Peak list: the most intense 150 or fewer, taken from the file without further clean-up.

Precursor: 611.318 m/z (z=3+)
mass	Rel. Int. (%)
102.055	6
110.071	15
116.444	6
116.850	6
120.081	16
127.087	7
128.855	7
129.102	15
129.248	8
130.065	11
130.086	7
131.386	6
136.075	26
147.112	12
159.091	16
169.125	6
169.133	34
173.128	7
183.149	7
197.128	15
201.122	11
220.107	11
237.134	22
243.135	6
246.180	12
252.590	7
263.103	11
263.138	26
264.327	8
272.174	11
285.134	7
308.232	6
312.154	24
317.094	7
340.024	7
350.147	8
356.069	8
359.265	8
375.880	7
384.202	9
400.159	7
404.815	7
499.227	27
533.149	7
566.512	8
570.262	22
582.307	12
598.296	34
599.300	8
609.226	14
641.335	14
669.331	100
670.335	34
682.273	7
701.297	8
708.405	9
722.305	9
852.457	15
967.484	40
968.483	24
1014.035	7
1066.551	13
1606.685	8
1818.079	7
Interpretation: VHFDVAPVDGSYWIVK (very strong, 99%)
PTMs: none
Molecular formula: C88H126N20O23
Theoretical neutral mass: 1830.9305 Da
Matched intensity: 67%
Bonds covered: 12 of 15
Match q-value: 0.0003
Protein match: Temperature-induced lipocalin-1-like (LOC116304086, A0A6P8IR58)
Location: 103-118
Observed mass: 1830.932 Da
Order not fixed by the main ion series: V1-H2, G10-S11, Y12-W13
Assignments: 110.07 immonium H; 120.08 immonium F; 129.10 y1-H2O; 130.09 y1-NH3; 136.08 immonium Y; 147.11 y1; 159.09 immonium W; 169.13 internal PV-CO; 197.13 internal PV; 237.13 b2; 246.18 y2; 263.10 internal FD; 285.13 internal HF; 312.15 internal PVD; 350.15 internal YW; 359.27 y3; 384.20 b3; 400.16 internal HFD; 499.23 b4; 582.31 y10^2; 598.30 b5; 599.30 b5 isotope; 641.34 a6; 669.33 b6; 670.34 b6 isotope; 708.41 y5; 852.46 y7; 967.48 y8; 968.48 y8 isotope; 1066.55 y9

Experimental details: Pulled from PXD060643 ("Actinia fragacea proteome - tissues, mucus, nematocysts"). Sample source (organism): Actinia fragacea. Recorded for this sample: extract: SDT buffer protein extract, trypsin digest. Digested with trypsin. For these measurements the instrument was Q Exactive HF.